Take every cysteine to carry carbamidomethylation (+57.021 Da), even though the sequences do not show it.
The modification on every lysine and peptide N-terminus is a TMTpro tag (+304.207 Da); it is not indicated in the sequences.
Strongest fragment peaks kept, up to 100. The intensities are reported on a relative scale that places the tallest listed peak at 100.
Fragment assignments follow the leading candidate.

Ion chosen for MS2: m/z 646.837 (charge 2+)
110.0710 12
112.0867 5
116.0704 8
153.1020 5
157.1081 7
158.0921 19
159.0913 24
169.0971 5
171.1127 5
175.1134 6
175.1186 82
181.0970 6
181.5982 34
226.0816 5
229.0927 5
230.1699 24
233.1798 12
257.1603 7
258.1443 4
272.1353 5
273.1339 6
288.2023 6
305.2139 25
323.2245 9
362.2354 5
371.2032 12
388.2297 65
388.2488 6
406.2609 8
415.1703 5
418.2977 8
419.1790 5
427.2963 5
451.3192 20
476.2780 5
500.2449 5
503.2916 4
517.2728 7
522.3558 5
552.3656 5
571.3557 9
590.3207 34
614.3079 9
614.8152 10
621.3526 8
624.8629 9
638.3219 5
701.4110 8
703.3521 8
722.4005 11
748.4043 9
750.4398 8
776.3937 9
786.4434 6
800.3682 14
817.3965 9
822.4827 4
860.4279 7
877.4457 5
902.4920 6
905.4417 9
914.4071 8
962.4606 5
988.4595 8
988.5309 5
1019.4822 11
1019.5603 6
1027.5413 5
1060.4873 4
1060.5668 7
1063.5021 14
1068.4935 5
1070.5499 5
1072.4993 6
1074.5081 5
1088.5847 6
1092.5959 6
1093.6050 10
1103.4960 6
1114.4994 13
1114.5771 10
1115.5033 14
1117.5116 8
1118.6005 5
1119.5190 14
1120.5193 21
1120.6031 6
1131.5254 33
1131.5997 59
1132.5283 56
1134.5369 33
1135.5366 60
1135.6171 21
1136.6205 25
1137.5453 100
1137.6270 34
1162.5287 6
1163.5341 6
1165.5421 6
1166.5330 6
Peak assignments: 175.12 is y1 +R; 388.23 is y4 +GGV; 517.27 is y5 +E; 703.35 is y6 +W; 817.40 is y7 +N; 362.24 is b1 +G; 476.28 is b2 +N; 590.32 is b3 +N; 776.39 is b4 +W; 905.44 is b5 +E; 962.46 is b6 +G; 1019.48 is b7 +G; 157.11 is y1-H2O; 158.09 is y1-NH3; 257.16 is y2-NH3; 371.20 is y4-NH3; 500.24 is y5-NH3; 800.37 is y7-NH3; 914.41 is y8-NH3; 748.40 is a4; 877.45 is a5; 638.32 is p-NH3 2+; 415.17 is int. NNW; 112.09 is immonium R-NH3; 159.09 is immonium W; 305.21 is whole tag
Top hit: GNNWEGGVR [confident, 99%]
PTMs: only the fixed ones
Explained intensity: 30%
Cleavages seen: 8 of 8
Species: Mus musculus
Precursor neutral mass: 1291.659 Da

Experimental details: Sample organism: Mus musculus. Experimental condition: material: liver; mixed channels: liver from 8 mouse strains (129S1/SvImJ, A/J, C57BL/6J, CAST/EiJ, NOD/ShiLtJ, NZO/HlLtJ, PWK/PhJ, WSB/EiJ). Protein cleavage by trypsin. How were the spectra acquired? On Orbitrap Eclipse, using HCD.